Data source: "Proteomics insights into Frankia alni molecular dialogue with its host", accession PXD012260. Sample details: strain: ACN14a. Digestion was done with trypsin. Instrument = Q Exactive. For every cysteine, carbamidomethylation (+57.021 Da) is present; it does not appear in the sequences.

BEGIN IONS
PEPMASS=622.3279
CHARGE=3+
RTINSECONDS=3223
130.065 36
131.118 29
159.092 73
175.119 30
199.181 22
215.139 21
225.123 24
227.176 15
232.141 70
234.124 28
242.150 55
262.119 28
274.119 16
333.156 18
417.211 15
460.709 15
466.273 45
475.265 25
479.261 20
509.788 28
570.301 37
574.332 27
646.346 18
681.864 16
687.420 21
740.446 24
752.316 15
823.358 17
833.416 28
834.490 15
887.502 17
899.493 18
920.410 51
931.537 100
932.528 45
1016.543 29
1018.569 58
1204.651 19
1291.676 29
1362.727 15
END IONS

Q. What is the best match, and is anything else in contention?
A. IQNFASWSPFLVKDGR
Estimated probability: 99%

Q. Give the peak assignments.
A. 159.092 (W immonium) | 175.119 (y1+) | 225.123 (b2-NH3+) | 232.141 (y2+) | 234.124 (int. NF-CO) | 242.150 (b2+) | 262.119 (int. NF) | 274.119 (int. SW) | 333.156 (int. NFA) | 466.273 (y8++) | 475.265 (y4+) | 509.788 (y9++) | 574.332 (y5+) | 646.346 (y11++) | 681.864 (y12++) | 687.420 (y6+) | 834.490 (y7+) | 931.537 (y8+) | 1018.569 (y9+) | 1204.651 (y10+) | 1291.676 (y11+) | 1362.727 (y12+)

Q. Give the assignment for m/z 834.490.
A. What appears at m/z 834.490 is y7+, namely the last 7 residues (FLVKDGR), charge 1+.